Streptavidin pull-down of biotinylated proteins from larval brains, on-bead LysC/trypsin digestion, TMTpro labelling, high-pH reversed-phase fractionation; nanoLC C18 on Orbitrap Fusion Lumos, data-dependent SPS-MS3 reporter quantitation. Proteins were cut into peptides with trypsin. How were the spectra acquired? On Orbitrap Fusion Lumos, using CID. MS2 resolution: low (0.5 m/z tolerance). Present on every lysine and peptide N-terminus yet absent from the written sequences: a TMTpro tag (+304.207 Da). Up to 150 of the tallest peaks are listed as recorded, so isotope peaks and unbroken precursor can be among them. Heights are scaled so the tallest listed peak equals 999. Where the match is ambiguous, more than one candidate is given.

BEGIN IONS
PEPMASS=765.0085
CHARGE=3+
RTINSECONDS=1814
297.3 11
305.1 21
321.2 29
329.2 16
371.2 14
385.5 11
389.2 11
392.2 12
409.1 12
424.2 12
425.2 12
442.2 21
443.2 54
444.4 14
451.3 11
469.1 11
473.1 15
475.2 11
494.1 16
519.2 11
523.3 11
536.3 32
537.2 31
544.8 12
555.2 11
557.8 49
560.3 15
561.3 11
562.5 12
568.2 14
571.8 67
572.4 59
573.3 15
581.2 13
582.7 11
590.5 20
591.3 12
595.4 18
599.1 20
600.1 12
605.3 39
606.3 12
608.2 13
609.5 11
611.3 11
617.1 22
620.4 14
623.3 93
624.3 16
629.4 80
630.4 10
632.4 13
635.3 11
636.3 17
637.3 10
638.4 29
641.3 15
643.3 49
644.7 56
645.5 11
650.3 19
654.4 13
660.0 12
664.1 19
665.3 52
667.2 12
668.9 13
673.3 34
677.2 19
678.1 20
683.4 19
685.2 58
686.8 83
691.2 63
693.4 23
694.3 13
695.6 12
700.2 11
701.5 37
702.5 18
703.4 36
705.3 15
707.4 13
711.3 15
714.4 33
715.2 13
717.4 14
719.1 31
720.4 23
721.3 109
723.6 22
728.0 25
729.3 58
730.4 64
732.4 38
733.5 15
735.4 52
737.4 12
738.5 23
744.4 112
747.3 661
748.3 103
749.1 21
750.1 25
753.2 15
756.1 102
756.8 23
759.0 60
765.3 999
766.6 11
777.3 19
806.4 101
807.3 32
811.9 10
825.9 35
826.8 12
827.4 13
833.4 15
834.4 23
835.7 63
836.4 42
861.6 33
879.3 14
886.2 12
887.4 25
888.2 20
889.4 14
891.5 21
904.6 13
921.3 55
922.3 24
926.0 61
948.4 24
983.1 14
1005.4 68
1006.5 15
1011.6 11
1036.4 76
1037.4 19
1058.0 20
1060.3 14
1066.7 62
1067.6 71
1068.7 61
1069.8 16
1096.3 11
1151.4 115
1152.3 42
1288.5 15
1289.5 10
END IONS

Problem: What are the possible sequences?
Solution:
1) SGSSPGGGGGHDDDYAENGPR (confidence 99%)

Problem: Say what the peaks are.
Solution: 1151.4 is y10; 744.4 is b14++; 721.3 is y14-H2O++; 806.4 is y7; 623.3 is b4; 686.8 is b13++; 629.4 is b12++; 1036.4 is y9; 1005.4 is b10; 571.8 is b11++; 730.4 is y14++; 835.7 is y17++; 926.0 is b17++; 644.7 is y11++; 921.3 is y8; 443.2 is y4; 643.3 is y6; 1152.3 is y10 M+1; 605.3 is b4-H2O; 673.3 is y12++; 807.3 is y7 M+1; 536.3 is b3; 948.4 is b9; 922.3 is y8 M+1; 720.4 is b5; 834.4 is b7; 891.5 is b8; 777.3 is b6; 1037.4 is y9 M+1; 329.2 is y3; 624.3 is b4 M+1; 1006.5 is b10 M+1; 1288.5 is y11; 444.4 is y4 M+1; 606.3 is b4-H2O M+1; 1289.5 is y11 M+1

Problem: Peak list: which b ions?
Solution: b3, b4, b5, b6, b7, b8, b9, b10, b11, b12, b13, b14 and b17.

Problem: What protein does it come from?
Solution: Caper, isoform A (Caper, Q9VM49), residues 33 to 53.

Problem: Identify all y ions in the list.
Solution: y3, y4, y6, y7, y8, y9, y10, y11, y12, y14 and y17.

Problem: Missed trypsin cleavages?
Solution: Count: 0.